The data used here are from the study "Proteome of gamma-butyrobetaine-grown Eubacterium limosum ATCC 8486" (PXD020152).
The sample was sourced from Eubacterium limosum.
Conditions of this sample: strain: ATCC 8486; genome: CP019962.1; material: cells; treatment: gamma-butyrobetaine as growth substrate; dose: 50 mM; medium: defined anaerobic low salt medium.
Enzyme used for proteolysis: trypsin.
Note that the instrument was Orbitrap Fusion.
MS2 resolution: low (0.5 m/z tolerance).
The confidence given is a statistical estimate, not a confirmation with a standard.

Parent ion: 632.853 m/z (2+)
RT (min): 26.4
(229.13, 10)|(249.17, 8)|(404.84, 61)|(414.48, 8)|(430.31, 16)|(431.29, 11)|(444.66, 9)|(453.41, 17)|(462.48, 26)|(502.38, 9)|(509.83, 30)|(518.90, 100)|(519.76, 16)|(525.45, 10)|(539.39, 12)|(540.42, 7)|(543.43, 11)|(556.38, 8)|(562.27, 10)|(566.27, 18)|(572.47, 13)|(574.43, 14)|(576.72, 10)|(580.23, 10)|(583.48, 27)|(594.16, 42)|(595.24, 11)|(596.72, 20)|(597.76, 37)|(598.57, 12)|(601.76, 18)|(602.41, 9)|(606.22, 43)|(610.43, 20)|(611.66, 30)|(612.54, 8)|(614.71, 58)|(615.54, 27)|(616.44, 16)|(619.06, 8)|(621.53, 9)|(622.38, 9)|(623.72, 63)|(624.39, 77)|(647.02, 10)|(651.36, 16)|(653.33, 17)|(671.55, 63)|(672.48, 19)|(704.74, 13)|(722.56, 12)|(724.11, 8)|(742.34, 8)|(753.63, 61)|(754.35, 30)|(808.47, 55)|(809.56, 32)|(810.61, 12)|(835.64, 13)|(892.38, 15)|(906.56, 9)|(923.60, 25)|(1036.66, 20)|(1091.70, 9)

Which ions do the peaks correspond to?
229.13 -> b2; 404.84 -> y8++; 430.31 -> y4; 462.48 -> y9++; 518.90 -> y10++; 525.45 -> y5-H2O; 543.43 -> y5; 566.27 -> a5; 583.48 -> y11++; 594.16 -> b5; 595.24 -> b5 isotope; 614.71 -> y6; 615.54 -> y6 isotope; 623.72 -> parent-H2O++; 651.36 -> b6; 671.55 -> y7; 672.48 -> y7 isotope; 722.56 -> b7; 808.47 -> y8; 809.56 -> y8 isotope; 835.64 -> b8; 906.56 -> b9; 923.60 -> y9; 1036.66 -> y10

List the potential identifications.
VELDHGAIAALR - 99%